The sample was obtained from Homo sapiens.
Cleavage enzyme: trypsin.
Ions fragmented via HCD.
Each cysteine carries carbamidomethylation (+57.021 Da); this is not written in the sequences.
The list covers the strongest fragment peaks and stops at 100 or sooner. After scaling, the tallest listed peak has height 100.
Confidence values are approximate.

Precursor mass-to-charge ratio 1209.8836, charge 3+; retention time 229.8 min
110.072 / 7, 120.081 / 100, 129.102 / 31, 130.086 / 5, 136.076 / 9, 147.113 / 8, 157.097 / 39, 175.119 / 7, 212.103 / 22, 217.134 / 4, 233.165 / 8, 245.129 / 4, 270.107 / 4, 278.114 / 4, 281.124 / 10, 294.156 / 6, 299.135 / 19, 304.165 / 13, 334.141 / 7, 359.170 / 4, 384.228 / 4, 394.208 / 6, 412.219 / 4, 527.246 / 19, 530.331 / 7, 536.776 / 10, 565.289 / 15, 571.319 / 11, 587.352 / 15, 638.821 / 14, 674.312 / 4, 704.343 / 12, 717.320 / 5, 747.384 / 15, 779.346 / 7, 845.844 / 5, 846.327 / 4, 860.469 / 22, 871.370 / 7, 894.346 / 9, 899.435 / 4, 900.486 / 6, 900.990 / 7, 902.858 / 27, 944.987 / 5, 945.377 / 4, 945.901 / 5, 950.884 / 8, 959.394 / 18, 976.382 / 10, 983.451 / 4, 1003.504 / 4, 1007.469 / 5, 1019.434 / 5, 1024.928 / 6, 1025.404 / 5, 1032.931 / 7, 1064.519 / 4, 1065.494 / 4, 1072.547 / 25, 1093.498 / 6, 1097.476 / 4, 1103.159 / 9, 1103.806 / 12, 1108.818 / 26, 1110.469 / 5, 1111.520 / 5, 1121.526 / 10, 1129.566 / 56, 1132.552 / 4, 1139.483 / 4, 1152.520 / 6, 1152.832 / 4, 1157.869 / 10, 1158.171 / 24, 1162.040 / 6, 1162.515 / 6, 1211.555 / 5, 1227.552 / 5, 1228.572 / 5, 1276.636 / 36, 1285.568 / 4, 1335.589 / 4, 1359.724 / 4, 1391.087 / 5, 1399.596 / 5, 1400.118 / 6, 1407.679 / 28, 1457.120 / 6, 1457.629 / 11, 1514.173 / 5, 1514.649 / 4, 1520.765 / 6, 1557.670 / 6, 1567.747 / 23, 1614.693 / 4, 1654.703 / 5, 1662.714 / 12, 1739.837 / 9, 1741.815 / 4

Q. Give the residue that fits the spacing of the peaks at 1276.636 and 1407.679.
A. A difference of 131.043 is observed; it matches methionine (M), residue mass 131.040.

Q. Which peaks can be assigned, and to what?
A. 147.113 = y1 | 530.331 = y5 | 587.352 = y6 | 747.384 = y7 | 860.469 = y8 | 1072.547 = y10 | 536.776 = y10²⁺ | 1129.566 = y11 | 565.289 = y11²⁺ | 1276.636 = y12 | 638.821 = y12²⁺ | 1407.679 = y13 | 704.343 = y13²⁺ | 1520.765 = y14 | 899.435 = y16²⁺ | 1007.469 = y18²⁺ | 1093.498 = y20²⁺ | 1162.040 = y21²⁺ | 1227.552 = y22²⁺ | 1335.589 = y24²⁺ | 1457.120 = y26²⁺ | 1662.714 = y30²⁺ | 157.097 = b1 | 304.165 = b2 | 1614.693 = b14 | 130.086 = y1-NH3 | 1391.087 = y25-NH3²⁺ | 129.102 = a1 | 212.103 = internal PN | 217.134 = internal FP-CO | 245.129 = internal FP | 270.107 = internal GPD | 278.114 = internal YN | 281.124 = internal PNS-H2O | 299.135 = internal PNS | 359.170 = internal FPN | 384.228 = internal PGTK | 412.219 = internal PNSL | 527.246 = internal PNSLD | 110.072 = immonium H | 120.081 = immonium F | 136.076 = immonium Y | 1457.629 = y26²⁺ isotope

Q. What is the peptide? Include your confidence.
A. [Carbamyl]-LFPNSLDQTDMHGDSEYNIMFGPDICGPGTKK [confident, 99%]

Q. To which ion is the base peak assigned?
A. m/z 120.081 = immonium F; the immonium ion of phenylalanine.